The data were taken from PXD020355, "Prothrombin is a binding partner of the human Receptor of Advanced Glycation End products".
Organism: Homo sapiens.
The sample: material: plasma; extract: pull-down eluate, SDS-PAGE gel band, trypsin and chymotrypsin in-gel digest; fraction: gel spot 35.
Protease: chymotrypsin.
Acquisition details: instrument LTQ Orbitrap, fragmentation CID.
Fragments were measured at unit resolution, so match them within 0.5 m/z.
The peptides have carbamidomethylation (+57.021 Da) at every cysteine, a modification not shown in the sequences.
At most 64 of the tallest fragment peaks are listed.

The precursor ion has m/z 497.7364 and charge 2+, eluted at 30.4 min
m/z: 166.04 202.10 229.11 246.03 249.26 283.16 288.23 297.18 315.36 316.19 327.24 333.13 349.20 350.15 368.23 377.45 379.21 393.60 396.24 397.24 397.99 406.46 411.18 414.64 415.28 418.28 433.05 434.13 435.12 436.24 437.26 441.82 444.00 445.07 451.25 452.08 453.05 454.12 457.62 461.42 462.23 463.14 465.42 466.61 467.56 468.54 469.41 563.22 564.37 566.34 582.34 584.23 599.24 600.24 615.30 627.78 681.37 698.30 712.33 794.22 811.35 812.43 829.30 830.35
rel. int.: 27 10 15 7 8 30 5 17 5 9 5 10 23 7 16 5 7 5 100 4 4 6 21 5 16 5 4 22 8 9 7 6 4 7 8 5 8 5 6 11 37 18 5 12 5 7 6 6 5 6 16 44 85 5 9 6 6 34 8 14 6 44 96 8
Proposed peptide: PGQITSNMF
Estimated probability: 99%
Elemental formula: C43H67N11O14S; Calculated mass: 993.4590 Da; Precursor error: -0.7 ppm; Explained intensity: 54%; Protein: Serine protease 1 (PRSS1, P00760); Protein positions: 176-184; Measured neutral mass: 993.458 Da
Fragment ions:
ion	m/z
y1	166.04
b3	283.16
y2	297.18
a4	368.23
b4-NH3	379.21
b4	396.24
b4 M+1	397.24
y3	411.18
b6-H2O	566.34
b6	584.23
y5	599.24
y5 M+1	600.24
b7-NH3	681.37
b7	698.30
y6	712.33
b8-H2O	811.35
b8	829.30
b8 M+1	830.35